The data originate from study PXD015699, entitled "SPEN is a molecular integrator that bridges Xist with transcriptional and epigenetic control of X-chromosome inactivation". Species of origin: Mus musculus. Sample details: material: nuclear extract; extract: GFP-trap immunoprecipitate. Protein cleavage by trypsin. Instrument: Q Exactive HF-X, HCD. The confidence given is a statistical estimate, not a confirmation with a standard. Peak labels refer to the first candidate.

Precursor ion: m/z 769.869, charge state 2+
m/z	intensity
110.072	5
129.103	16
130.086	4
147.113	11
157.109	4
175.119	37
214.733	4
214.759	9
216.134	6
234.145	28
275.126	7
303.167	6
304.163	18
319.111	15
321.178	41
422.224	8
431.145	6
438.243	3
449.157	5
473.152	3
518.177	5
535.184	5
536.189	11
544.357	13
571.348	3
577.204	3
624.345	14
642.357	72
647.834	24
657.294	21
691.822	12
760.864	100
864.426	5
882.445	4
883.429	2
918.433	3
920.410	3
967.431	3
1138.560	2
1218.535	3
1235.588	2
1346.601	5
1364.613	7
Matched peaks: 175.119 -> y1 +R; 304.163 -> y2 +E; 657.294 -> y5 +SHE; 1138.560 -> y9; 647.834 -> y10(2+) +R; 882.445 -> b7; 1235.588 -> b10 +SHE; 1364.613 -> b11 +E; 157.109 -> y1-H2O; 864.426 -> b7-H2O; 1218.535 -> b10-NH3; 1346.601 -> b11-H2O; 760.864 -> parent-H2O(2+); 110.072 -> imm H
Peptide call: EDRIPRDSHEER, highly likely, 90%
Modified residues: none; Theoretical neutral mass: 1537.7233 Da; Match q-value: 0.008; Organism: Mus musculus; Observed mass: 1537.723 Da; Residues whose order the peaks leave open: E1-D2, I4-D7, S8-E10